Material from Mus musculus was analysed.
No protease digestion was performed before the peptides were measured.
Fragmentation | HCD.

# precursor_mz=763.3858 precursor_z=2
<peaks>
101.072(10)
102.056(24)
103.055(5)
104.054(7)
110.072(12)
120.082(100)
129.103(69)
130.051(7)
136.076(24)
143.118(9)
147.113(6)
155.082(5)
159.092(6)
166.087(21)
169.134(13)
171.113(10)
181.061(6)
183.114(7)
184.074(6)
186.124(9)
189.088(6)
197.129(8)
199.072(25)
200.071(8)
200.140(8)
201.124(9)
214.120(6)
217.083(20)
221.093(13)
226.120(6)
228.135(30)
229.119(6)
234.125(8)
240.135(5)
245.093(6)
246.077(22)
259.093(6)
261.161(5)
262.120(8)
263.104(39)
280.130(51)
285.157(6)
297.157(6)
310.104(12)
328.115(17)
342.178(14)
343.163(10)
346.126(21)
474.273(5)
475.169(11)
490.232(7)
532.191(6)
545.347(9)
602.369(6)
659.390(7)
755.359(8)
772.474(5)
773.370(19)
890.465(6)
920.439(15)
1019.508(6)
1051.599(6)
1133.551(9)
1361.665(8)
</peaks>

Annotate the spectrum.
ion	m/z
y1	166.087
y2	280.130
y10	1051.599
b1	130.051
b2	217.083
b3	346.126
b4	475.169
b5	532.191
b7	773.370
b8	920.439
b9	1019.508
b11	1133.551
y2-H2O	262.120
y2-NH3	263.104
y5-NH3	490.232
b2-H2O	199.072
b3-H2O	328.115
b7-H2O	755.359
a1	102.056
a2	189.088
int. GL-CO	143.118
int. GL	171.113
int. GK	186.124
int. LN-CO	200.140
int. VGG	214.120
int. LN	228.135
int. EE	259.093
int. LF	261.161
int. GLN	285.157
int. GGLN	342.178
imm. F	120.082

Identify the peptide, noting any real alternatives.
(+42.01)-SSEEGKLFVGGLNF
Assignment confidence: very high, 99%

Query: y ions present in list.
y1, y2 and y10.